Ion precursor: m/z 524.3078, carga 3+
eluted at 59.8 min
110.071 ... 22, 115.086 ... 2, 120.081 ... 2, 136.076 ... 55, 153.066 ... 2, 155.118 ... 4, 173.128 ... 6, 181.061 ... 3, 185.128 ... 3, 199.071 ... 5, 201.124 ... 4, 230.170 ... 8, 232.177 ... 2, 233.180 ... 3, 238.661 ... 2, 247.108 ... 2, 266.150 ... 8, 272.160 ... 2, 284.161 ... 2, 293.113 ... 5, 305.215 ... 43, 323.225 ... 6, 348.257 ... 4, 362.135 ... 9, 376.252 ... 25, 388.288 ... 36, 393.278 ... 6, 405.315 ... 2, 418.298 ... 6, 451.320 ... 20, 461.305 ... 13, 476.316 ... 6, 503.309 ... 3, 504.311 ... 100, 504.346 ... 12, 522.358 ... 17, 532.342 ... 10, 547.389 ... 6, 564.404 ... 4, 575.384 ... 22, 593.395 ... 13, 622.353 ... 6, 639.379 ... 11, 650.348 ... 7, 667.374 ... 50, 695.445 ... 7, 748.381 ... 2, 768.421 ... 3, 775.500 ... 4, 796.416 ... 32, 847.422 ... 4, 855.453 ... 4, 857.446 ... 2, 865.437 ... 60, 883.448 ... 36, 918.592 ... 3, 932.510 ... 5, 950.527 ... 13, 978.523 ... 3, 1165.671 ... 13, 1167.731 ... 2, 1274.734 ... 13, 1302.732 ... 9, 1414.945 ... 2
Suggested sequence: [+304.2071]-AQYES[-18.0106]LAAK[+304.2071] (more likely than not, 80%)
Assignments: 136.08 [immonium Y], 181.06 [int. ES[-18.0106]-18], 185.13 [int. LA], 199.07 [int. ES[-18.0106]], 293.11 [int. YE], 305.22 [intact tag], 348.26 [a1], 362.14 [int. YES[-18.0106]], 376.25 [b1], 451.32 [y1], 476.32 [a2], 504.31 [b2], 504.35 [y2-18], 522.36 [y2], 575.38 [y3-18], 593.40 [y3], 639.38 [a3], 650.35 [b3-17], 667.37 [b3], 768.42 [a4], 775.50 [y5], 796.42 [b4], 847.42 [b5-18], 865.44 [b5], 950.53 [a6], 978.52 [b6]

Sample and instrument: Sample: Rattus norvegicus. Conditions of this sample: material: hippocampus; time: young adult (8 weeks old at start); tmt mix: ethanol gavage and water gavage rats; fraction: 3. The protease used was trypsin. Instrument: Q Exactive HF.